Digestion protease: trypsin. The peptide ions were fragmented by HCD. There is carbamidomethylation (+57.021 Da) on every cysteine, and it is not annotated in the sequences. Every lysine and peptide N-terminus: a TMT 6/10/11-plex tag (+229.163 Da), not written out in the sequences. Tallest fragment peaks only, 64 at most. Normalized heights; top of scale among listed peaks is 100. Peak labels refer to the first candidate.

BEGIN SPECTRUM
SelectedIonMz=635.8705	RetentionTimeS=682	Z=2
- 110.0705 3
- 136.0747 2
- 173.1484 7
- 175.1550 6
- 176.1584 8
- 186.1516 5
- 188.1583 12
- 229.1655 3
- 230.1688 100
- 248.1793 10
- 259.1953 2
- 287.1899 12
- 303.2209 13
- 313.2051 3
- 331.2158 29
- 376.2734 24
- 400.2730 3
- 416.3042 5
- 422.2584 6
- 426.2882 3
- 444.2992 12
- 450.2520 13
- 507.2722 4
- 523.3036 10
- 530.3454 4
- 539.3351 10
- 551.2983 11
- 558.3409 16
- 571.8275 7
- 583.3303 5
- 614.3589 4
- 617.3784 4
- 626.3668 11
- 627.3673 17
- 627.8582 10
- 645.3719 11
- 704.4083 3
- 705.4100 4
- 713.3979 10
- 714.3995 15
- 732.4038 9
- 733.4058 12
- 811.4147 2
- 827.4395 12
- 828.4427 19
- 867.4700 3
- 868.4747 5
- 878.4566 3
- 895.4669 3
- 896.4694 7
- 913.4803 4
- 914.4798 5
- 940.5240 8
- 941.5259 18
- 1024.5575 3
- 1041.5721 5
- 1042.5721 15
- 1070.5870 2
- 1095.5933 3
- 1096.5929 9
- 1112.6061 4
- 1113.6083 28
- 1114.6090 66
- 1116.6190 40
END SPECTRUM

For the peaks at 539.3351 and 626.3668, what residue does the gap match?
For a gap of 87.0317, the match is serine (S), with residue mass 87.0320.

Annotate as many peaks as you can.
mz,ion
376.2734,y1
539.3351,y2
626.3668,y3
713.3979,y4
827.4395,y5
940.5240,y6
331.2158,b1
444.2992,b2
558.3409,b3
645.3719,b4
732.4038,b5
895.4669,b6
426.2882,b2-H2O
714.3995,b5-H2O
303.2209,a1
416.3042,a2
530.3454,a3
617.3784,a4
704.4083,a5
867.4700,a6
136.0747,immonium Y
230.1688,tag ion

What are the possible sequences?
TLNSSYK
P(correct): 0.99
Not ruled out: none

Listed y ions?
y1, y2, y3, y4, y5 and y6.